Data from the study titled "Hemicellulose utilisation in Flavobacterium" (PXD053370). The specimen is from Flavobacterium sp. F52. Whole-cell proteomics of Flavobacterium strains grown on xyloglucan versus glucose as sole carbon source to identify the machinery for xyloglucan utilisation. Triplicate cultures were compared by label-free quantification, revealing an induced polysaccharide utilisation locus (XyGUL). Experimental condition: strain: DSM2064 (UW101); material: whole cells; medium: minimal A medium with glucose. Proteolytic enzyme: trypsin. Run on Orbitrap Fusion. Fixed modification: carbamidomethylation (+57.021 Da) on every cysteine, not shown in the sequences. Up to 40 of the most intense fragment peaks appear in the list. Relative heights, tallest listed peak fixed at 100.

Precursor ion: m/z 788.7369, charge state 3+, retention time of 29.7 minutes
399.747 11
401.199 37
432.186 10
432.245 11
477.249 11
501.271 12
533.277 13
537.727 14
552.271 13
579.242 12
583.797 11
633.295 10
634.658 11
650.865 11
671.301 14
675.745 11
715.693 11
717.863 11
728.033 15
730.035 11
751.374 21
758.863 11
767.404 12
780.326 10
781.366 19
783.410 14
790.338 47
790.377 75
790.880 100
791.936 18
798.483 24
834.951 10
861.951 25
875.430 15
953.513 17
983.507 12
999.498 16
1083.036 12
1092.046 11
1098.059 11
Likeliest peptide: LATDLEEYGKVEAM[Oxidation]PVLEGKR [0.60]; something unlisted [0.40]
Precursor neutral mass: 2363.189 Da
Matched peaks: [(399.747, "y7++"), (401.199, "b4"), (552.271, "b10-NH3++"), (798.483, "y7")]